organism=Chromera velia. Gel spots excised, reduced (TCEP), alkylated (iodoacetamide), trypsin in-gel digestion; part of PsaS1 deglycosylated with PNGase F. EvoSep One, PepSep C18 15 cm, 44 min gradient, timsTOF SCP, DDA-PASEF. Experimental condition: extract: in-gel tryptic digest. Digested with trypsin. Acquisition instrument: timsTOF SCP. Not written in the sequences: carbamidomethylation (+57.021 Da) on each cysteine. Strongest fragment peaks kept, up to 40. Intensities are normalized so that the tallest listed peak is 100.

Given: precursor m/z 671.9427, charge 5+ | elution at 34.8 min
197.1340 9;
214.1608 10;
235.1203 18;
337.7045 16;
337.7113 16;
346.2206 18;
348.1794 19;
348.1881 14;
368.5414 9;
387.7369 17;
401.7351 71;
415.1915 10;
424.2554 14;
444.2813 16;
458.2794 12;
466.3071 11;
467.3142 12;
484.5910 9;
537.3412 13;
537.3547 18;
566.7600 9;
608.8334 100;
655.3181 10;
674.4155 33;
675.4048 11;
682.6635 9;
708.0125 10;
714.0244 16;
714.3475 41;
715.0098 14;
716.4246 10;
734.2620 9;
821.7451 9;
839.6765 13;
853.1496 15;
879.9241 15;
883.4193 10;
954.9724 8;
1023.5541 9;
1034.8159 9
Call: IRPVAHQIWDPHFGDALSRIYSDFWSNK
Estimated probability: 90%
Modifications: none; Molecular formula: C156H223N43O41; Calculated mass: 3354.6687 Da; Explained intensity: 49%; Bond coverage: 8 of 27; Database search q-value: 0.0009; Measured neutral mass: 3354.677 Da; Residues the ladder does not order: I1-V4, W9-D10, P11-F13, G14-W25, S26-K28
Identified fragments: 235.12 int PH, 337.71 b6++, 348.19 y3+, 401.74 b7++, 458.28 b8++, 466.31 b4+, 537.35 b5+, 608.83 b10++, 674.42 b6+, 714.02 y18+++, 839.68 prec++++, 879.92 y15++